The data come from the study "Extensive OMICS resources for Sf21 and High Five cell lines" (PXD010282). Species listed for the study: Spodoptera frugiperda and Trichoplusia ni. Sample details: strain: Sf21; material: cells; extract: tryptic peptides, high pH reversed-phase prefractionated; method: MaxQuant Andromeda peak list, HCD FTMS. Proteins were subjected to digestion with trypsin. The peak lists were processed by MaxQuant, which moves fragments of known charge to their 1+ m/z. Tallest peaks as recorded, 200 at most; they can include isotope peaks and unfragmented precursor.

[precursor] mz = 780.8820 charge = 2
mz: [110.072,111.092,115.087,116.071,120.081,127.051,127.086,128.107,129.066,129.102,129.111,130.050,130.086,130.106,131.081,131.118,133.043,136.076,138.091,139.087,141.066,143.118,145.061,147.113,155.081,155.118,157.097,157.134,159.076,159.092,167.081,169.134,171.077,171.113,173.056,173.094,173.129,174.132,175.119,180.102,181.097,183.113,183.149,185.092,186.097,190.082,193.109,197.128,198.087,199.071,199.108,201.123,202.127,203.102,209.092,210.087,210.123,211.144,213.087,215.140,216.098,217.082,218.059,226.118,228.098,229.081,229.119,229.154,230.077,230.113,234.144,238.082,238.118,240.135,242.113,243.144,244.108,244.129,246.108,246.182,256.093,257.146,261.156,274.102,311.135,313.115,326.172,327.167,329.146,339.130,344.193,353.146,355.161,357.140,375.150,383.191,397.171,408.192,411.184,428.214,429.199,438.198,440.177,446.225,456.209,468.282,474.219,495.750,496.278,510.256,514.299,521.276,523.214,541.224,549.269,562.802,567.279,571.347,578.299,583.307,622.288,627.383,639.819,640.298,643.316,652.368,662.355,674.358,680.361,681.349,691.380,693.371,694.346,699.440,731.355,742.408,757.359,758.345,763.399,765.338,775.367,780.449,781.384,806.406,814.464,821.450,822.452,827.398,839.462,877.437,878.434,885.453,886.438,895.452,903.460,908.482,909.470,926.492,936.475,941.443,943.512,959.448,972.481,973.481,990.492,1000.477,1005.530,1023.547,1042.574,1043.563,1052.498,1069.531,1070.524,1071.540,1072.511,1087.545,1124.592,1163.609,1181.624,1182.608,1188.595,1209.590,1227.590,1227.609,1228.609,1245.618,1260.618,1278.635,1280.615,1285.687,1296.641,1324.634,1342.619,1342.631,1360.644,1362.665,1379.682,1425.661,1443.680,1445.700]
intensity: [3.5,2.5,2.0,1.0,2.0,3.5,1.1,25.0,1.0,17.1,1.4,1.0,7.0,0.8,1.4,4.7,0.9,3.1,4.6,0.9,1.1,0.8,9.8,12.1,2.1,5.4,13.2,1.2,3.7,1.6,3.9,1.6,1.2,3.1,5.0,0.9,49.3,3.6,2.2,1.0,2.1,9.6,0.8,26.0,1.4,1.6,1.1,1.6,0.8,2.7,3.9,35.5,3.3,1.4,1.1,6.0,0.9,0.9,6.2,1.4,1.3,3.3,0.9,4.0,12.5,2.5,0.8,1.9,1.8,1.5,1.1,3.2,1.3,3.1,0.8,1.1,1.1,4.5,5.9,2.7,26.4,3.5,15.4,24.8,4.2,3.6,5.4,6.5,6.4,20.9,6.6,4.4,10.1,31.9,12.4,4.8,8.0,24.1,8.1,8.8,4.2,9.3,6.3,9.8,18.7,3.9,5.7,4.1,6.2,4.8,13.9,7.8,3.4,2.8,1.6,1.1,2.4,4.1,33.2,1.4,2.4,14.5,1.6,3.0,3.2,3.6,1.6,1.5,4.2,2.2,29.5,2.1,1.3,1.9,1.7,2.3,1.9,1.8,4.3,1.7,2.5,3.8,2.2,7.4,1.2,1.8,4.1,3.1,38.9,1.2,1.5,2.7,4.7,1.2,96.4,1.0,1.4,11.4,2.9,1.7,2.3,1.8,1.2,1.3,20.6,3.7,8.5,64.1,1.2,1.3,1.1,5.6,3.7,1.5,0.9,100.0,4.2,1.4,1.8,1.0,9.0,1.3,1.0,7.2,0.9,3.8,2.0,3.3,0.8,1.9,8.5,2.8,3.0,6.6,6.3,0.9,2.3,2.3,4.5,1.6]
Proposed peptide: VTN(deam)GTPSPDLGLM(ox)NK (firm)
Calculated mass: 1559.7501 Da
Precursor mass error: -0.4 ppm
Explained intensity: 71%
Cleavages seen: 14 of 14
Annotated peaks: 129.102 y1-H2O, 130.086 y1-NH3, 131.081 int(GT-CO), 141.066 int(GT-H2O), 143.118 int(LG-CO), 145.061 int(N(deam)G-CO), 147.113 y1, 157.097 int(PS-CO), 159.076 int(GT), 167.081 int(PS-H2O), 171.113 int(LG), 173.056 int(N(deam)G), 173.129 a2, 174.132 a2 13C, 181.097 int(TP-H2O), 183.113 b2-H2O, 185.092 int(PS), 186.097 int(PS) 13C, 199.071 int(TN(deam)-H2O), 199.108 int(TP), 201.123 b2, 202.127 b2 13C, 213.087 int(PD), 217.082 int(TN(deam)), 229.119 int(DL), 243.144 y2-H2O, 244.129 y2-NH3, 256.093 int(TN(deam)G-H2O), 261.156 y2, 274.102 int(TN(deam)G), 326.172 int(PDL), 344.193 y3-CH4SO, 355.161 b4-H2O, 375.150 int(TN(deam)GT), 383.191 int(TPSP), 397.171 int(PSPD), 408.192 y3, 446.225 a5, 456.209 b5-H2O, 474.219 b5, 495.750 y9²⁺, 496.278 int(PDLGL), 510.256 int(PSPDL), 514.299 y5-CH4SO, 521.276 y4, 567.279 int(PSPDLG), 578.299 y5, 627.383 y6-CH4SO, 640.298 b7-H2O, 643.316 int(PDLGLM(ox)), 674.358 y6-NH3, 691.380 y6, 731.355 y14²⁺, 742.408 y7-CH4SO, 806.406 y7, 839.462 y8-CH4SO, 885.453 y8-H2O, 886.438 y8-NH3, 903.460 y8, 926.492 y9-CH4SO, 972.481 y9-H2O, 973.481 y9-H2O 13C, 990.492 y9, 1023.547 y10-CH4SO, 1069.531 y10-H2O, 1087.545 y10, 1124.592 y11-CH4SO, 1181.624 y12-CH4SO, 1188.595 y11, 1227.609 y12-H2O, 1228.609 y12-H2O 13C, 1245.618 y12, 1296.641 y13-CH4SO, 1342.631 y13-H2O, 1360.644 y13, 1443.680 y14-H2O